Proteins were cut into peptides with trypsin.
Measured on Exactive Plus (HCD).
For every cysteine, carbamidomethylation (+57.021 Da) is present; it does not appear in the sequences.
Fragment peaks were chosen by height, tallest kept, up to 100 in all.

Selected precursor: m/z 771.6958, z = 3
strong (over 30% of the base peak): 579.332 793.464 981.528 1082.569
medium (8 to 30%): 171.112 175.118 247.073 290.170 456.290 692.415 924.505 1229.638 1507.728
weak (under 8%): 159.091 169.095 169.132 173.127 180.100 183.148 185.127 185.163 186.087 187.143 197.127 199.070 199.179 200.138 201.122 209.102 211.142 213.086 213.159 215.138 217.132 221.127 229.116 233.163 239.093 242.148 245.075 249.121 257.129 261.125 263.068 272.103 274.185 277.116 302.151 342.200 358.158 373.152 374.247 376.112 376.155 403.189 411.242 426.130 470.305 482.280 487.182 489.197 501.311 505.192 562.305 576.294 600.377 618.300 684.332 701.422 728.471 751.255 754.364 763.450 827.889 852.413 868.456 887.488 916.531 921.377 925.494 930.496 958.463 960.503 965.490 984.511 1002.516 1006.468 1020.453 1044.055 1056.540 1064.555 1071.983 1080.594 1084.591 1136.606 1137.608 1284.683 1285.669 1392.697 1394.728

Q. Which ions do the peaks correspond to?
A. 169.10 int(PA); 171.11 b2; 175.12 y1; 183.15 int(LP-CO); 187.14 int(TL-CO); 197.13 int(TL-H2O); 209.10 int(AH); 211.14 int(LP); 215.14 int(TL); 221.13 int(FT-CO); 245.08 int(DE); 247.07 int(MD); 249.12 int(FT); 261.13 int(LM(+15.99)); 263.07 int(M(+15.99)D); 274.19 y2; 290.17 y5++; 302.15 b3; 358.16 int(DEL); 376.11 int(MDE); 411.24 y3; 426.13 int(M(+15.99)DY); 482.28 y4; 489.20 int(MDEL); 505.19 int(DELM(+15.99)); 562.31 y5-NH3; 579.33 y5; 692.42 y6; 754.36 y13++; 793.46 y7; 827.89 y14++; 924.51 y8; 981.53 y9; 1006.47 y17++; 1020.45 b18++; 1064.56 y10-H2O; 1071.98 y18++; 1082.57 y10; 1229.64 y11; 1392.70 y12; 1507.73 y13

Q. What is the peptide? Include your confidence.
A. AVMDELM(+15.99)DYFTGMTLPAHVR
Confidence: 99%
Other possibilities: none in contention

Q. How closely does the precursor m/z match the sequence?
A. m/z (calc) = 771.6953; error = +0.7 ppm.

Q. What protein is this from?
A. Dissimilatory sulfite reductase beta subunit (Moth_1600, Q2RI33), residues 167 to 186; the same sequence is also encoded elsewhere (other genes: 1).

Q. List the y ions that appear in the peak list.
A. y1, y2, y3, y4, y5, y6, y7, y8, y9, y10, y11, y12, y13, y14, y17 and y18.